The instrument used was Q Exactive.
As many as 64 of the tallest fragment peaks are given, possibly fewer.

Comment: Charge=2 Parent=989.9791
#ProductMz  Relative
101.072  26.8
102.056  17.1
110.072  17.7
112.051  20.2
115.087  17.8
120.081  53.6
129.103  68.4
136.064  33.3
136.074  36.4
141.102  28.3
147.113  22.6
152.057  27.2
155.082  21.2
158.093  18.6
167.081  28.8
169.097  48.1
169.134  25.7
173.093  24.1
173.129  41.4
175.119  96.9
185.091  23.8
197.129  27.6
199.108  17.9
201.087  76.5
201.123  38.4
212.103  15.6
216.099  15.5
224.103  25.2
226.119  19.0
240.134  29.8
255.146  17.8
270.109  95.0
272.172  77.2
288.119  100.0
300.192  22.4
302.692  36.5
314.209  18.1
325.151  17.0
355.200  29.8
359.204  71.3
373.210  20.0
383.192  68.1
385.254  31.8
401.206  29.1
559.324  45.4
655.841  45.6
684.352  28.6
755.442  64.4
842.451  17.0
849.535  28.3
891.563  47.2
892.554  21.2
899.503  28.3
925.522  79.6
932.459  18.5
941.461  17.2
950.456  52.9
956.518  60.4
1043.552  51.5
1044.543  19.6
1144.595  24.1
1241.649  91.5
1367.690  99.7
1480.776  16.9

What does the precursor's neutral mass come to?
Applying (m/z − 1.00728) × 2 yields 1977.944 Da.

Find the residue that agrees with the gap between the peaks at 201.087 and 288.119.
Difference 87.032, in line with serine (S) (residue mass 87.032).

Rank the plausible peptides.
1. AESLLGS(ph)PTSGGSPVSLSPR - 0.99

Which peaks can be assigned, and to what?
y1 +R at 175.119; y2 +P at 272.172; y3 +S at 359.204; y5 +SL at 559.324; y7 +PV at 755.442; y9 +GS at 899.503; y10 +G at 956.518; y11 +S at 1043.552; y12 +T at 1144.595; y13 +P at 1241.649; b2 +AE at 201.087; b3 +S at 288.119; b4 +L at 401.206; y1-NH3 at 158.093; y2-NH3 at 255.146; y14-H3PO4^2+ at 655.841; y15-H3PO4 at 1367.690; y15-H3PO4^2+ at 684.352; y16-H3PO4 at 1480.776; b3-H2O at 270.109; b4-H2O at 383.192; a2 at 173.093; a4 at 373.210; SP-H2O internal at 167.081; PV-CO internal at 169.134; SL-CO internal at 173.129; SP internal at 185.091; PV internal at 197.129; PT internal at 199.108; SL internal at 201.123; VSL internal at 300.192; SLL internal at 314.209; imm(E) at 102.056; y11 isotope at 1044.543

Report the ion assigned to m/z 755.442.
m/z: 755.442 | Ion: y7 | Description: the last 7 residues (PVSLSPR), charge 1+

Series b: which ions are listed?
b2, b3 and b4.

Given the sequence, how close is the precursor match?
+1.4 ppm, based on a calculated m/z of 989.9777.

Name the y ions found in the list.
y1, y2, y3, y5, y7, y9, y10, y11, y12 and y13.